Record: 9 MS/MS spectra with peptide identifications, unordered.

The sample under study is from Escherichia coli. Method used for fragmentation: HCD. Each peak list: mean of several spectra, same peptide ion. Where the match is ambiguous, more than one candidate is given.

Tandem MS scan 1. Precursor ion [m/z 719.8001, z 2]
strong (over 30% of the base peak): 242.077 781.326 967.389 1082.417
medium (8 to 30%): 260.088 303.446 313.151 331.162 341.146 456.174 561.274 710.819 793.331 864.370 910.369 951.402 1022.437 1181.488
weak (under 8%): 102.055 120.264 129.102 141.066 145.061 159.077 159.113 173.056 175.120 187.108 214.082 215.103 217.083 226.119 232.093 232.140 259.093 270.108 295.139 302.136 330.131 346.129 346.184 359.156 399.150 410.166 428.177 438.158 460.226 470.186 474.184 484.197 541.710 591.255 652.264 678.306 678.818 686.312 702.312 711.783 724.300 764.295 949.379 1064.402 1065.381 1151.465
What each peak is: 175.120 (y1), 678.306 (y6), 793.331 (y7), 864.370 (y8), 951.402 (y9), 1022.437 (y10), 1151.465 (y11), 159.077 (b2), 141.066 (b2-H2O), 270.108 (b3-H2O), 399.150 (b4-H2O), 470.186 (b5-H2O), 102.055 (imm E)
Call: ASEEASADSEEASR, probability 99%

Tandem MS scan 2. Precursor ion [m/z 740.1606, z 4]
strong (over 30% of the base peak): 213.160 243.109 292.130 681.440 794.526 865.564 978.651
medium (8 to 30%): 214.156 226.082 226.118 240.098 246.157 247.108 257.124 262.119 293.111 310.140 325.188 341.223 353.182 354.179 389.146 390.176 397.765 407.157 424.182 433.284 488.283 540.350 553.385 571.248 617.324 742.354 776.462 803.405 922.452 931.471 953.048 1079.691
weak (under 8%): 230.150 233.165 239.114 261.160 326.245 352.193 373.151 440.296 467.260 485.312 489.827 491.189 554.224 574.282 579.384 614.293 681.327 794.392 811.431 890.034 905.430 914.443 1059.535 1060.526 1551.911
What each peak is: 310.140 (y2), 424.182 (y3), 571.248 (y4), 440.296 (b4), 553.385 (b5), 681.440 (b6), 341.223 (b6 2+), 794.526 (b7), 397.765 (b7 2+), 865.564 (b8), 433.284 (b8 2+), 978.651 (b9), 489.827 (b9 2+), 1079.691 (b10), 540.350 (b10 2+), 1551.911 (b14), 776.462 (b14 2+), 953.048 (b17 2+), 292.130 (y2-H2O), 293.111 (y2-NH3), 407.157 (y3-NH3), 554.224 (y4-NH3), 931.471 (y15-NH3 2+), 213.160 (VL internal), 226.118 (PQ internal), 230.150 (TK internal), 233.165 (IF-CO internal), 243.109 (NQ internal), 257.124 (QQ internal), 261.160 (IF internal), 262.119 (FN internal), 326.245 (VLL internal), 354.179 (PQQ internal), 390.176 (FNQ internal), 467.260 (PQQI internal)
Call: ARVLLQLALTQTKDPQQIQQIFNQY, probability 99%

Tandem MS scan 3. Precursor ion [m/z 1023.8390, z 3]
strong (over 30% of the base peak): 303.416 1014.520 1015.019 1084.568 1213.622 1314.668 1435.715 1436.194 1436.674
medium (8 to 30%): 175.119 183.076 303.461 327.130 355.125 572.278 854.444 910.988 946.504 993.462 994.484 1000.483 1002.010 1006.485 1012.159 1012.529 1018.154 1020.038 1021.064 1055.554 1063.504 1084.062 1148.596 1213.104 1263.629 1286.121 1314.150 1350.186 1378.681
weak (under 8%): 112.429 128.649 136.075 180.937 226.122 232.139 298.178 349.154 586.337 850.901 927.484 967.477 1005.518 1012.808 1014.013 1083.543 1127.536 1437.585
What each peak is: 175.119 (y1), 927.484 (y7), 854.444 (y15 2+), 910.988 (y16 2+), 946.504 (y17 2+), 1020.038 (y18 2+), 1084.062 (y20 2+), 1148.596 (y21 2+), 1213.104 (y22 2+), 1263.629 (y23 2+), 1314.150 (y24 2+), 1435.715 (y27 2+), 183.076 (b2-NH3), 355.125 (b4-NH3), 1063.504 (b22-NH3 2+), 1018.154 (prec-NH3 3+), 136.075 (imm Y), 1084.568 (y20 2+ isotope), 1213.622 (y22 2+ isotope), 1314.668 (y24 2+ isotope), 1436.194 (y27 2+ isotope), 1436.674 (y27 2+ 2nd isotope)
Call: AQN[Deamidated]GATTEEGAFALSRPLQAGAFNYTLNR, probability 90%

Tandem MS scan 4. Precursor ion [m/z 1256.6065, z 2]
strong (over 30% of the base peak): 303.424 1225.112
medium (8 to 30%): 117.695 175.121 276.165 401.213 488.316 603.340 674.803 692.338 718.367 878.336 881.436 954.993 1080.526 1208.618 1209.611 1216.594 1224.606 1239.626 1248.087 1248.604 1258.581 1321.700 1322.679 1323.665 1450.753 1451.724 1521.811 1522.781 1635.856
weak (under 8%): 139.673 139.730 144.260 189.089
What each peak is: 175.121 (y1), 276.165 (y2), 488.316 (y4), 603.340 (y5), 718.367 (y6), 881.436 (y7), 1080.526 (y9), 1208.618 (y10), 1321.700 (y11), 1450.753 (y12), 1521.811 (y13), 878.336 (b7), 1224.606 (prec-CH4SO 2+), 1248.087 (prec-NH3 2+), 1248.604 (prec-NH3 2+ isotope)
Call: DLNM[Oxidation]DC[Carbamidomethyl]IIAEIKAQYDDIVTR, probability 99%

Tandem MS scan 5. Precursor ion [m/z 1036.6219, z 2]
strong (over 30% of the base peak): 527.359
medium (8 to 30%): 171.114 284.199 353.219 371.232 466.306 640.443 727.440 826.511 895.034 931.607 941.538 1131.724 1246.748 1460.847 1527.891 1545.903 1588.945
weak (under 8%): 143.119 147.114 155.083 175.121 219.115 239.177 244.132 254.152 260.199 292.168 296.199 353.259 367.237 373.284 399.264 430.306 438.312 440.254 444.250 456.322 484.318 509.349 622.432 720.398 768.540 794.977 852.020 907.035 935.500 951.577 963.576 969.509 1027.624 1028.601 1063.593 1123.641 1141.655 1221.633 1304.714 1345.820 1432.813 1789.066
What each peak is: 147.114 (y1), 260.199 (y2), 373.284 (y3), 430.306 (y4), 527.359 (y5), 640.443 (y6), 768.540 (y7), 931.607 (y8), 1131.724 (y10), 1246.748 (y11), 1345.820 (y12), 1460.847 (y13), 1588.945 (y14), 794.977 (y14 2+), 1789.066 (y16), 895.034 (y16 2+), 951.577 (y17 2+), 171.114 (b2), 284.199 (b3), 371.232 (b4), 484.318 (b5), 727.440 (b7), 826.511 (b8), 941.538 (b9), 1141.655 (b11), 1304.714 (b12), 1432.813 (b13), 1545.903 (b14), 907.035 (b17 2+), 963.576 (b18 2+), 353.219 (b4-H2O), 466.306 (b5-H2O), 1123.641 (b11-H2O), 1527.891 (b14-H2O), 143.119 (a2), 456.322 (a5), 1027.624 (prec-H2O 2+), 155.083 (PG internal), 244.132 (KD internal), 292.168 (YK internal), 444.250 (SLKD internal)
Call: AVISLKDVDSIYKIPGLLK, probability 99%

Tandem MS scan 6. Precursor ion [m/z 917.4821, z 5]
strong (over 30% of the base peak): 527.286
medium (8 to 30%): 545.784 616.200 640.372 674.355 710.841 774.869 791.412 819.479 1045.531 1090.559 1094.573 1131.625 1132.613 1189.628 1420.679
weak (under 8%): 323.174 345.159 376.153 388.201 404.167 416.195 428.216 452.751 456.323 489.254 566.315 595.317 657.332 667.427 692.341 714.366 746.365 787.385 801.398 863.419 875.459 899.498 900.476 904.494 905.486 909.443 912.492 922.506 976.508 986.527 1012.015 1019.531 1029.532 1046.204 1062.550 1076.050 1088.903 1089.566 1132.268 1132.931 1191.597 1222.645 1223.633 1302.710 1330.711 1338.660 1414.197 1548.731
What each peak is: 456.323 (y4), 819.479 (y7), 1131.625 (y10), 566.315 (y10 2+), 1330.711 (y12), 1094.573 (y30 3+), 1132.268 (y31 3+), 692.341 (b6), 791.412 (b7), 904.494 (b8), 452.751 (b8 2+), 1090.559 (b10), 545.784 (b10 2+), 1189.628 (b11), 595.317 (b11 2+), 1302.710 (b12), 922.506 (b17 2+), 1062.550 (a10), 657.332 (PVTMLD internal), 905.486 (b8 isotope), 1132.613 (y10 isotope)
Call: ANYKNTVLADVLPVTMLDGDDRVEKPEGVIAQPSQPEHPVIK, probability 90%

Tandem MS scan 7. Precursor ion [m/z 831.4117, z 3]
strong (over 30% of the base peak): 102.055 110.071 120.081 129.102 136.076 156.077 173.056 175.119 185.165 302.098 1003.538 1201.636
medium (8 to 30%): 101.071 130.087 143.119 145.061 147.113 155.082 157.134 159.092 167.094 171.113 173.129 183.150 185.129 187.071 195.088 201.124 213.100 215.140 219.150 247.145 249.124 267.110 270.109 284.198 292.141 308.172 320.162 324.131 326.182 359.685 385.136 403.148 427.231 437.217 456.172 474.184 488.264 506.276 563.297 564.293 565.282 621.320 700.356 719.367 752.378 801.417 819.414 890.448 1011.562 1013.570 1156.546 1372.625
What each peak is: 156.077 (y1), 213.100 (y2), 326.182 (y3), 427.231 (y4), 564.293 (y5), 621.320 (y6), 359.685 (y7 2+), 819.414 (y8), 1003.538 (y10), 173.056 (b2), 302.098 (b3), 403.148 (b4), 474.184 (b5), 890.448 (b9), 1156.546 (b11), 195.088 (y2-H2O), 308.172 (y3-H2O), 700.356 (y7-H2O), 801.417 (y8-H2O), 385.136 (b4-H2O), 456.172 (b5-H2O), 1372.625 (b13-H2O), 145.061 (a2), 143.119 (LG-CO internal), 155.082 (PG internal), 157.134 (IA-CO internal), 171.113 (LG internal), 185.129 (IA internal), 187.071 (GE internal), 215.140 (TL internal), 219.150 (FV-CO internal), 247.145 (FV internal), 267.110 (HE internal), 284.198 (VIA internal), 292.141 (PGH internal), 320.162 (TAF internal), 324.131 (GHE internal), 437.217 (LGHE internal), 506.276 (PGHTL internal), 563.297 (PGHTLG internal), 102.055 (imm E), 110.071 (imm H), 120.081 (imm F)
Call: DGETAFVLGHEFSVIATPGHTLGH, probability 99%

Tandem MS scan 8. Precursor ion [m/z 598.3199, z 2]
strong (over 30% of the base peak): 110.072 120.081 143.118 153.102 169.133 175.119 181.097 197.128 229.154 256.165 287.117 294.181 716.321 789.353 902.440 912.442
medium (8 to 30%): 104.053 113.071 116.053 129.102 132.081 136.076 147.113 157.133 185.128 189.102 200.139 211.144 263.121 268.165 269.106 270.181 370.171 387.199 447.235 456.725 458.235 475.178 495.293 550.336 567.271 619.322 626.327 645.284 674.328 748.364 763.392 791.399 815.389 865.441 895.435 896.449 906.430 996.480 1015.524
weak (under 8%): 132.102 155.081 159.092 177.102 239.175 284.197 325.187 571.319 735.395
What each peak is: 287.117 (y2), 475.178 (y4), 645.284 (y6), 716.321 (y7), 815.389 (y8), 912.442 (y9), 456.725 (y9 2+), 284.197 (b3), 269.106 (y2-H2O), 153.102 (b2-H2O), 143.118 (a2), 268.165 (PVA internal), 325.187 (PVAG internal), 495.293 (PVAGLG internal), 104.053 (imm M), 110.072 (imm H)
Call: AVIPVAGLGMHM, probability 99%

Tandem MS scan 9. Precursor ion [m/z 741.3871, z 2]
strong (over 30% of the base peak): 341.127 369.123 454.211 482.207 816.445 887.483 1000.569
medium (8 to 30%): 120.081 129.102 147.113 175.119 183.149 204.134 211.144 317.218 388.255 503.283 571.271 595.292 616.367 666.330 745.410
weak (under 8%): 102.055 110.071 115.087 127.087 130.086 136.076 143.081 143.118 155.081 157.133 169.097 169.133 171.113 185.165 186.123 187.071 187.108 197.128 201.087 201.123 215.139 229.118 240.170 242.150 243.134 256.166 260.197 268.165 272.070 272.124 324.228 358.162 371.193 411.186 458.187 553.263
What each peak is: 147.113 (y1), 204.134 (y2), 317.218 (y3), 388.255 (y4), 503.283 (y5), 616.367 (y6), 745.410 (y7), 816.445 (y8), 887.483 (y9), 1000.569 (y10), 272.070 (b3), 369.123 (b4), 482.207 (b5), 595.292 (b6), 666.330 (b7), 129.102 (y1-H2O), 130.086 (y1-NH3), 186.123 (y2-H2O), 187.108 (y2-NH3), 341.127 (a4), 454.211 (a5), 115.087 (AA-CO internal), 127.087 (GP-CO internal), 143.081 (AA internal), 143.118 (LG-CO internal), 155.081 (GP internal), 171.113 (LG internal), 183.149 (PL-CO internal), 187.071 (DA internal), 201.087 (AE internal), 201.123 (LD-CO internal), 211.144 (PL internal), 215.139 (EL-CO internal), 229.118 (LD internal), 242.150 (ALG internal), 243.134 (EL internal), 256.166 (LAA internal), 268.165 (GPL internal), 272.124 (AAE internal), 324.228 (PLL internal), 358.162 (ELD internal), 102.055 (imm E)
Call: C[Pyro-carbamidomethyl]AGPLLAAELDALGK, probability 99%